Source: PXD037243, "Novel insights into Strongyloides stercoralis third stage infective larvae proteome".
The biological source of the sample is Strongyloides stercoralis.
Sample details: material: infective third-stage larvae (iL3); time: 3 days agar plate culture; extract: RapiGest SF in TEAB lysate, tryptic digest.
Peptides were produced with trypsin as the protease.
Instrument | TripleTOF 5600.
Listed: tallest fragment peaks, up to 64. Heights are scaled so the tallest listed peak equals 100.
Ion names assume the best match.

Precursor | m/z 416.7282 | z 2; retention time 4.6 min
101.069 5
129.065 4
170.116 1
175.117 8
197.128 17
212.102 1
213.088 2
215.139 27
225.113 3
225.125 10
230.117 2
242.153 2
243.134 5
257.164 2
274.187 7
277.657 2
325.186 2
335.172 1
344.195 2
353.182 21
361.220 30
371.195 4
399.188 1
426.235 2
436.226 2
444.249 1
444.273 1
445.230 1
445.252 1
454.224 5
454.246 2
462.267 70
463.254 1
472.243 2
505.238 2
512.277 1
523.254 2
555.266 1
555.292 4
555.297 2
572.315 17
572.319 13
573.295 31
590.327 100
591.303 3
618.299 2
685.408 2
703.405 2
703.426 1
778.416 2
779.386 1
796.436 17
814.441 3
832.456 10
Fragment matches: 175.117 = y1; 274.187 = y2; 361.220 = y3; 462.267 = y4; 590.327 = y5; 703.405 = y6; 243.134 = b2; 371.195 = b3; 472.243 = b4; 257.164 = y2-17; 344.195 = y3-17; 444.249 = y4-18; 572.315 = y5-18; 573.295 = y5-17; 685.408 = y6-18; 225.125 = b2-18; 353.182 = b3-18; 454.224 = b4-18; 215.139 = a2; 832.456 = precursor
Match: EIQTSVR (confidence 0.99)
Mods: none
Formula: C34H61N11O13
Error: -3.8 ppm
Intensity explained: 76%
Observed mass: 831.442 Da
Order taken from the database: none